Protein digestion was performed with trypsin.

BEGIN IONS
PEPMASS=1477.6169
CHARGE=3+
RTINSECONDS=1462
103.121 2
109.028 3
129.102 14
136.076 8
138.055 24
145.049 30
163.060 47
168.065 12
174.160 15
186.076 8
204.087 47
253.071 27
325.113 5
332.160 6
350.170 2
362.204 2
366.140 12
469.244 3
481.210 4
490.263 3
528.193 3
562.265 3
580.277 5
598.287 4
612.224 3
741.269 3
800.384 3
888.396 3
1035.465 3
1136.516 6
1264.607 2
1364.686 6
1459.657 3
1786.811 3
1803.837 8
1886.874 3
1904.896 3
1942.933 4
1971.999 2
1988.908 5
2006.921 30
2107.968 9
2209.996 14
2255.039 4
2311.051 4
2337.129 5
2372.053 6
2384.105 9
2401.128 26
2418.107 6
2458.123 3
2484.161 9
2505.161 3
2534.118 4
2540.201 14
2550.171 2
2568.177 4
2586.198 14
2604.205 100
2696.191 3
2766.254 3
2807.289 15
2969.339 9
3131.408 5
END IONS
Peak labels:
mz,ion
129.102,y1-H2O
136.076,immonium Y
138.055,ox HexNAc fragment
168.065,ox HexNAc-2H2O
186.076,ox HexNAc-H2O
204.087,ox HexNAc
332.160,b3-H2O
350.170,b3
362.204,y4
366.140,ox HexHexNAc
490.263,y5
528.193,ox Hex2HexNAc
580.277,b5-H2O
598.287,b5
888.396,y8
1035.465,y9
1136.516,y10
1786.811,y17-NH3
1803.837,y17
1886.874,y18-H2O
1904.896,y18
2255.039,b21
2401.128,Y0
2604.205,Y1
2807.289,Y2
2969.339,Y3
3131.408,Y4
Candidates, best first:
1. VSYFTPGSAQNLTFM[+15.9949]NHQGGTK plus an N-glycan near 2029 Da; its composition is open, taking the precursor as the M+1 isotope peak	90%